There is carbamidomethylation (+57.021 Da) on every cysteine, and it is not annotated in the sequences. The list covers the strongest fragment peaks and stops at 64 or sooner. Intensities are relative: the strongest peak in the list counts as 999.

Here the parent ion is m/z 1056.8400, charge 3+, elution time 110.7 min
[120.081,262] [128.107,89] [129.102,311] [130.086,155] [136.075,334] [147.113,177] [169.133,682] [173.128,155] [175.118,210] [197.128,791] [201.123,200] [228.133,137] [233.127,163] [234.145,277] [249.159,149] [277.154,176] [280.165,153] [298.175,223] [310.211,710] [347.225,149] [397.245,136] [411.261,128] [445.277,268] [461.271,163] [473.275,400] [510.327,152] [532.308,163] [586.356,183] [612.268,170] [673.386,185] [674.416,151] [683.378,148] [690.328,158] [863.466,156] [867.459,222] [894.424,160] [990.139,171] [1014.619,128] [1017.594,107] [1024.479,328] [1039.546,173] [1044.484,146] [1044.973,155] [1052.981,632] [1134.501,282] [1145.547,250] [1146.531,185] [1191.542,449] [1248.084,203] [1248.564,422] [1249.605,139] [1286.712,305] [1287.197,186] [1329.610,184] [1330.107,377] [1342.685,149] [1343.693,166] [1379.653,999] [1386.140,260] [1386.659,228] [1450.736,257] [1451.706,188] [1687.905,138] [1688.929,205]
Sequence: VTPVLYLN[Deamidated]YGPYSSYAPHYDSTFANISK
Estimated probability: 80%
Close rivals: VTPVLYLNYGPYSSYAPHYDSTFANISK as its M+1 isotope (15%)
Protein: Bromodomain-containing protein 7 (BRD7, Q9NPI1)
Observed mass: 3167.498 Da
Peak labels (best match): 1379.653 = y12; 197.128 = int PV; 310.211 = int PVL; 169.133 = int PV-28; 1052.981 = y19^2; 1248.564 = y22^2; 473.275 = int PVLY; 1330.107 = y23^2; 136.075 = Imm-Y; 1024.479 = y18^2; 129.102 = y1-18; 1134.501 = y20^2; 234.145 = y2; 120.081 = Imm-F; 1450.736 = b13-18; 1145.547 = y10; 1386.659 = y24^2; 298.175 = b3; 867.459 = y8; 201.123 = b2; 1451.706 = b13-17; 673.386 = b6; 586.356 = int PVLYL; 147.113 = y1; 277.154 = int LY; 990.139 = y26^3; 532.308 = y5; 461.271 = y4; 894.424 = y16^2; 690.328 = y12^2; 173.128 = a2; 130.086 = y1-17; 280.165 = b3-18; 510.327 = b5; 249.159 = int LY-28; 347.225 = y3; 1044.484 = y19-17^2; 228.133 = int NI; 397.245 = b4; 411.261 = int TPVL

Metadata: The sample originates from Homo sapiens. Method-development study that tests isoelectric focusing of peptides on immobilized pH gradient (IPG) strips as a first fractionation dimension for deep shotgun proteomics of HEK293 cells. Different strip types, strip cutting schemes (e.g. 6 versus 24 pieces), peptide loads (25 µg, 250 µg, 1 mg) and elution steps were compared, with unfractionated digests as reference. Sample details: run type: fraction series; strain: HEK293; material: cells; dose: 1 mg peptide; fraction: 04. Enzymatic digestion was performed using trypsin. How were the ions fragmented? By HCD.